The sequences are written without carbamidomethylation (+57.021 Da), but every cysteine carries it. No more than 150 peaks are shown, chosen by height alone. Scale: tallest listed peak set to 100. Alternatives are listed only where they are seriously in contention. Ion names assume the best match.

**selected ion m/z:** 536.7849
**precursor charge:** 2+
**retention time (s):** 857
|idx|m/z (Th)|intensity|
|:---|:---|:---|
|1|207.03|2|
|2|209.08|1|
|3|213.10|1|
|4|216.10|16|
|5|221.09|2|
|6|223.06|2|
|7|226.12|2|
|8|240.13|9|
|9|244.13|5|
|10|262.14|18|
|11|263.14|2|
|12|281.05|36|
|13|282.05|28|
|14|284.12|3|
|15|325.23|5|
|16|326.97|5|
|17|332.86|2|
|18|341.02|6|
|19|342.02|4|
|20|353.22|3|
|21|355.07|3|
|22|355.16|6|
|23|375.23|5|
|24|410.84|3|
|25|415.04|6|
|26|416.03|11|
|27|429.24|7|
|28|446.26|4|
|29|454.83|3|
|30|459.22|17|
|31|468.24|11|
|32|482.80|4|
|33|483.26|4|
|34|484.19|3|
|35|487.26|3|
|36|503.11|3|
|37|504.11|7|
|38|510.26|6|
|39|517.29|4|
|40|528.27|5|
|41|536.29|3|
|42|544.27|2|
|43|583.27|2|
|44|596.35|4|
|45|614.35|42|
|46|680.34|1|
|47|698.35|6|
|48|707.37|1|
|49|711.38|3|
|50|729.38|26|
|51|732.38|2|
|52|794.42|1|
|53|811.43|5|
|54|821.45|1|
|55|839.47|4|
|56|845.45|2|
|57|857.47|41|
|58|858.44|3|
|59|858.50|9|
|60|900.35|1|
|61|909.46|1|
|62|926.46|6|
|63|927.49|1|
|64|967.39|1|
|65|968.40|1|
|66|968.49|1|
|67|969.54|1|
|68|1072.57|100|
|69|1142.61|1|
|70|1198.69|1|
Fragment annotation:
m/z 216.10: b2
m/z 240.13: PAA internal
m/z 244.13: y2-18
m/z 262.14: y2
m/z 284.12: DPA internal
m/z 353.22: PAAI internal
m/z 355.16: DPAA internal
m/z 375.23: y3
m/z 429.24: y8^2+
m/z 446.26: y4
m/z 459.22: b4
m/z 468.24: PAAID internal
m/z 517.29: y5
m/z 528.27: p-17^2+
m/z 596.35: y6-18
m/z 614.35: y6
m/z 680.34: b7-18
m/z 698.35: b7
m/z 711.38: y7-18
m/z 729.38: y7
m/z 811.43: b8
m/z 839.47: y8-18
m/z 857.47: y8
m/z 926.46: b9
m/z 968.49: y9-17
m/z 1072.57: p
Shortlist:
* SQKDPAAIDK (prob. 99%)
Modified residues: none
Molecular formula: C45H77N13O17
Share of listed intensity explained: 66%
Precursor neutral mass: 1071.555 Da
Residues the ladder does not order: S1-Q2

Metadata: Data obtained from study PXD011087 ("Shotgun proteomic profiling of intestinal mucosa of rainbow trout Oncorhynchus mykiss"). Species sampled: Oncorhynchus mykiss. Conditions of this sample: material: posterior intestinal mucosa; treatment: mock exposure (sterile tryptic soya broth); time: 3 days post exposure; extract: FASP tryptic digest. Cleavage enzyme: trypsin. For these measurements the instrument was TripleTOF 5600.